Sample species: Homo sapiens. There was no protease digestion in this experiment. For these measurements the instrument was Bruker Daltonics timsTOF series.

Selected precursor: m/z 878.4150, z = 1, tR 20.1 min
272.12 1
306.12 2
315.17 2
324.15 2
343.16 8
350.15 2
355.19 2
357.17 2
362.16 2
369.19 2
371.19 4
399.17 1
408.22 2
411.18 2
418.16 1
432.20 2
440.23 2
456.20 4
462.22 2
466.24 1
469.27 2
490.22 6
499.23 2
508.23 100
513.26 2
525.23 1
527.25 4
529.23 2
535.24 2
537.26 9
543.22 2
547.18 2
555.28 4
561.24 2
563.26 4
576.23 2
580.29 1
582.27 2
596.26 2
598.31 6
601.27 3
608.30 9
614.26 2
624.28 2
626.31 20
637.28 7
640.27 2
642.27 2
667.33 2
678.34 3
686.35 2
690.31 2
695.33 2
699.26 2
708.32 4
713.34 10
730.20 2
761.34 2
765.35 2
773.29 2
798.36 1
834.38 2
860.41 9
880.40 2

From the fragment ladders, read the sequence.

A neutral mass of 877.408 Da follows from the precursor at m/z 878.4150 with charge 1+.

The y series is read from the C-terminus and starts from water plus a proton (19.018):
y ion 324.15: +305.13 = a gap of unknown composition
y ion 411.18: +87.03 = S
y ion 508.23: +97.05 = P
y ion 637.28: +129.05 = E
y ion 708.32: +71.04 = A
Final y -> MH+: 170.09 = a gap, perhaps A + V, or G + L/I

b ladder as read from the N-terminus, with a proton (1.007) as the base:
b ion 371.19: +370.18 = a gap of unknown composition
b ion 555.28: +184.09 = a gap, perhaps P + S
b ion 626.31: +71.03 = A
b ion 713.34: +87.03 = S
What remains between the final b ion and the whole peptide (MH+, less water)? 147.06 = F

The steps fix {170.09}AEPSASF, where a mass stands for residues that they leave open.

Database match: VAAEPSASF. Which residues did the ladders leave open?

Gap 170.09 -> VA (170.106)
The whole peptide comes to 877.418 Da, against 877.408 measured.

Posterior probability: 99%
Fragment ions:
272.12 int AAE
324.15 y3
343.16 int PSAS
371.19 b4
411.18 y4
490.22 y5-H2O
508.23 y5
537.26 b6-H2O
555.28 b6
598.31 a7
608.30 b7-H2O
626.31 b7
637.28 y6
690.31 y7-H2O
695.33 b8-H2O
708.32 y7
713.34 b8
761.34 y8-H2O
860.41 precursor-H2O